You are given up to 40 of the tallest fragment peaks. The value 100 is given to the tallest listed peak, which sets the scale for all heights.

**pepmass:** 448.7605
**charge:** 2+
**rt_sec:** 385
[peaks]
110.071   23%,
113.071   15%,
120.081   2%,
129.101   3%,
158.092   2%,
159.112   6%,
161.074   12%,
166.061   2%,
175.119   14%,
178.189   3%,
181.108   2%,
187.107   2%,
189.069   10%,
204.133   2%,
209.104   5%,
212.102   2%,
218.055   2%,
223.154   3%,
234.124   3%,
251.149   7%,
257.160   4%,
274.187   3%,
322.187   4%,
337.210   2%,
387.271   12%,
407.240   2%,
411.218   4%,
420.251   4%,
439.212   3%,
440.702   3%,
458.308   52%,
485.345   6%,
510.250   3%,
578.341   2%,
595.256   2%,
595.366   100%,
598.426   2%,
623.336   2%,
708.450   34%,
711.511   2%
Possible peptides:
- GMLHALVR: 99%
Modified residues: none
Calculated monoisotopic mass: 895.5062 Da
Precursor mass error: +0.3 ppm
Identified fragments: imm H 110.071, y1-17 158.092, a2 161.074, y1 175.119, HA-28 internal 181.108, b2 189.069, HA internal 209.104, LH-28 internal 223.154, LH internal 251.149, y2-17 257.160, y2 274.187, LHA internal 322.187, y3 387.271, a4 411.218, y7^2 420.251, b4 439.212, y4 458.308, b5 510.250, y5-17 578.341, y5 595.366, b6 623.336, y6 708.450

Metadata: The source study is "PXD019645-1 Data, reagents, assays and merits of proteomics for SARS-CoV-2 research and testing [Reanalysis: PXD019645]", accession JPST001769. Proteolysis: trypsin. Acquired on Orbitrap Fusion Lumos.